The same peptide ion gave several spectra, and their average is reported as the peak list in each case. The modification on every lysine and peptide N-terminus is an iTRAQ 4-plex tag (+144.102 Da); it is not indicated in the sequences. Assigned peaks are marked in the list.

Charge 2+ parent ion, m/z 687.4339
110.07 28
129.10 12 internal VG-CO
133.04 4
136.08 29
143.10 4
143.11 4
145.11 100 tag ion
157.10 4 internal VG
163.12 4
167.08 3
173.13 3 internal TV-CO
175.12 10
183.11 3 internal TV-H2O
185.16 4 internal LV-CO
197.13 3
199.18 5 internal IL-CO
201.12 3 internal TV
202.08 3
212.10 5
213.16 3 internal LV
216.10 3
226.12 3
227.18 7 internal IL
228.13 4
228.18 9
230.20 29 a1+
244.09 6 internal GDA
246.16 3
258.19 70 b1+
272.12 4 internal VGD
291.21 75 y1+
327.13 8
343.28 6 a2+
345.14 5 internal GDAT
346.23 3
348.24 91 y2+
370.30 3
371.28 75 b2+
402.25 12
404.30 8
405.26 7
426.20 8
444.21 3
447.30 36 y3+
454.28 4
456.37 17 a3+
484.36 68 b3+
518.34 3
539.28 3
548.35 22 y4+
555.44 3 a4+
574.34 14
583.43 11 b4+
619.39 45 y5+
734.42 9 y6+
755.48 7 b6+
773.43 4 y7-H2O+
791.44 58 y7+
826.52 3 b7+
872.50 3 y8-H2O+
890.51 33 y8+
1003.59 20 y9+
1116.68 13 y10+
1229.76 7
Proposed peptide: IILVGDATVGK
Confidence in the match: 99%
Chemical formula: C57[13C]6H112N14[15N]2O17
Calculated monoisotopic mass: 1372.8533 Da
Intensity explained: 81%
Order not fixed by the main ion series: none

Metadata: The biological source of the sample is Plasmodium falciparum. Fragmentation mode: HCD.